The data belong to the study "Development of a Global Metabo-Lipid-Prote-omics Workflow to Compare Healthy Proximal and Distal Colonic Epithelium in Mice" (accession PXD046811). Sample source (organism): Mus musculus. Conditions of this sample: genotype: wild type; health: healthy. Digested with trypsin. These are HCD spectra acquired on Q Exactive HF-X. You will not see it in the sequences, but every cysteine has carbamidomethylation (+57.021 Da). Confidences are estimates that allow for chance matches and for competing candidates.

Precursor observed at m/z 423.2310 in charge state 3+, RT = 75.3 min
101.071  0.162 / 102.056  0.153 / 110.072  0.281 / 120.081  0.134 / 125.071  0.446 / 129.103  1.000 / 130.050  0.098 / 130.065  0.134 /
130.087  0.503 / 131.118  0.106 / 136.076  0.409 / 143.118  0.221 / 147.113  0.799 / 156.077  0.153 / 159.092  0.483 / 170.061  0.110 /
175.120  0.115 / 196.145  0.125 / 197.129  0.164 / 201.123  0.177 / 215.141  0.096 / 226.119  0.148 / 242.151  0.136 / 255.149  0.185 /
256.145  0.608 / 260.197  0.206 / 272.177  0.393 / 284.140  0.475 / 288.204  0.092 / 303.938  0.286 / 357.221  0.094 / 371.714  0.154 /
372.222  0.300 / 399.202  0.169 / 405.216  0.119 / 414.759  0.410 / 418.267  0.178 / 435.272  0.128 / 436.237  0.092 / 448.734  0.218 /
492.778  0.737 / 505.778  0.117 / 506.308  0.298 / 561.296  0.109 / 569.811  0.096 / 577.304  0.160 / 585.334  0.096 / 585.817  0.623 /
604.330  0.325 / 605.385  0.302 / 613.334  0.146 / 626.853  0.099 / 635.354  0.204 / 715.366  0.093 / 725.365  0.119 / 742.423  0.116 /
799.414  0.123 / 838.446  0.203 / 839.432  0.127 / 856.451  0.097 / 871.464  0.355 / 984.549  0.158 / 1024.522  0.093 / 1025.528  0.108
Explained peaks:
y1+ +K	147.11
y3+ +PQ	372.22
y6+ +DRV	742.42
y6++	371.71
y7+ +E	871.46
y7++	436.24
y8+ +L	984.55
y8++	492.78
y9++ +W	585.82
b2+ +PW	284.14
b6++	399.20
b7++ +V	448.73
b9++ +PQ	561.30
y1-H2O+	129.10
y1-NH3+	130.09
y9-NH3++	577.30
a2+	256.15
imm(Q)	101.07
imm(E)	102.06
imm(W)	159.09
Likeliest peptide: PWLEDRVPQK
Estimated confidence: near certain
Calculated monoisotopic mass: 1266.6721 Da
Mass error: -0.7 ppm
Matched intensity: 49%
Bond coverage: 7 of 9
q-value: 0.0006
Species: Mus musculus
Measured neutral mass: 1266.671 Da